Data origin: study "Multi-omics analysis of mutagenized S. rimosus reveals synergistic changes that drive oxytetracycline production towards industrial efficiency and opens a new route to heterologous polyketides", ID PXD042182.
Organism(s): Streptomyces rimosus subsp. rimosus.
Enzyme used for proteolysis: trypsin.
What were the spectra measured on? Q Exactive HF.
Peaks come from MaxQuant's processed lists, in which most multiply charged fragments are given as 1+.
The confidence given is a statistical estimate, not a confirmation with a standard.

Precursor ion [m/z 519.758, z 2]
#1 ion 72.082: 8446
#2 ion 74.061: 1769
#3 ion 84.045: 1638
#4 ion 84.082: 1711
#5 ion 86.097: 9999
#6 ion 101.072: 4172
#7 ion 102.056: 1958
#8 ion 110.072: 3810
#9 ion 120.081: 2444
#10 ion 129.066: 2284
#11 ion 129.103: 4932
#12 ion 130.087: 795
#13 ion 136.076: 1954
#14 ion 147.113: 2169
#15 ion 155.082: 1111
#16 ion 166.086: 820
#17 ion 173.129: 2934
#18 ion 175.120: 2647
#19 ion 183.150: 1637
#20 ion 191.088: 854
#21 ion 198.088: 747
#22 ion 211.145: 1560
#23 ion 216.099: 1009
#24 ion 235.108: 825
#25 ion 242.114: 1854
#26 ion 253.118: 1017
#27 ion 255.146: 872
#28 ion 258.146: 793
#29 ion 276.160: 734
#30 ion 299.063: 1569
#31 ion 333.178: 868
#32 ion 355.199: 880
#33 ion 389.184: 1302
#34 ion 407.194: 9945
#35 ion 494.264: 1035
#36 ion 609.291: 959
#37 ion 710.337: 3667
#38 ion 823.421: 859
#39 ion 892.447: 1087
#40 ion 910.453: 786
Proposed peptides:
* GASLTDFAEK	very high, 99%
Chemical formula: C45H71N11O17
Backbone bonds with an ion: 6 of 9
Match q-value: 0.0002
Source protein: Translation initiation factor IF-2 (infB, A0ABY3YYQ4)
Location: 428-437
Precursor neutral mass: 1037.501 Da
Order not fixed by the main ion series: G1-A2, F7-E9
Peak annotations:
74.061 → immonium T
84.045 → immonium E-H2O
84.082 → immonium K-NH3
86.097 → immonium L/I
101.072 → a2
102.056 → immonium E
120.081 → immonium F
129.066 → b2
129.103 → y1-H2O
130.087 → y1-NH3
147.113 → y1
198.088 → b3-H2O
216.099 → b3
258.146 → y2-H2O
494.264 → y4
609.291 → y5
710.337 → y6
823.421 → y7
892.447 → y8-H2O
910.453 → y8